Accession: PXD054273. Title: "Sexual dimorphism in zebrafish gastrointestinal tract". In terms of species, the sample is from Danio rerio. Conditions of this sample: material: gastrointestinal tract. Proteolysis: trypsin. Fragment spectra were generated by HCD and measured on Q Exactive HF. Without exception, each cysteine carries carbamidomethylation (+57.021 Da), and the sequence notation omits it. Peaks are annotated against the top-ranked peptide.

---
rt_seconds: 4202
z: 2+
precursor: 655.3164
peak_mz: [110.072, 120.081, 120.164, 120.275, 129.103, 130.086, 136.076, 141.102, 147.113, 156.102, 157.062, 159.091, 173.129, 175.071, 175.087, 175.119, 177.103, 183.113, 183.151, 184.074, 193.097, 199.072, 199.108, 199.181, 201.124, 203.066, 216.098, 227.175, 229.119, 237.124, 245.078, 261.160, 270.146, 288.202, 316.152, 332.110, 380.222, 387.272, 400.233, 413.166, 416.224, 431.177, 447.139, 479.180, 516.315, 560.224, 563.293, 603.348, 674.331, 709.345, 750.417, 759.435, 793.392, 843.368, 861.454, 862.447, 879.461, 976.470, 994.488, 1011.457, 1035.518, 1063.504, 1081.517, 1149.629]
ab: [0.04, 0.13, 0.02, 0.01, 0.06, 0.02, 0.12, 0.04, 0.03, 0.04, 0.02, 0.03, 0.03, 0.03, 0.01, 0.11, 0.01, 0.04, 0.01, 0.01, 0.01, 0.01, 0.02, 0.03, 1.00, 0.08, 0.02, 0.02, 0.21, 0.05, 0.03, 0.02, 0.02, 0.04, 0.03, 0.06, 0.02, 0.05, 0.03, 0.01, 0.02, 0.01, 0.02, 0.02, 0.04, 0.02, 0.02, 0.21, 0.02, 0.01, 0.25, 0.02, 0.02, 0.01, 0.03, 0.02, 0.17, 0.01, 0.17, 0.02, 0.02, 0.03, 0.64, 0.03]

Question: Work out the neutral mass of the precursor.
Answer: The m/z less the proton mass (1.00728), all multiplied by 2, is 1308.618 Da.

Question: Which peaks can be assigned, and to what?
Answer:
120.081: F immonium
175.071: int(SD-CO)
175.119: y1
201.124: a2
203.066: int(SD)
229.119: b2
245.078: int(DE)
288.202: y2
316.152: b3
332.110: int(SDE)
387.272: y3
413.166: b4-H2O
431.177: b4
479.180: int(SDEF)
516.315: y4
560.224: b5
603.348: y5
750.417: y6
861.454: y7-H2O
879.461: y7
976.470: y8-H2O
994.488: y8
1063.504: y9-H2O
1081.517: y9

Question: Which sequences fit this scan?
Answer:
  DISDEFSEVIR: 0.99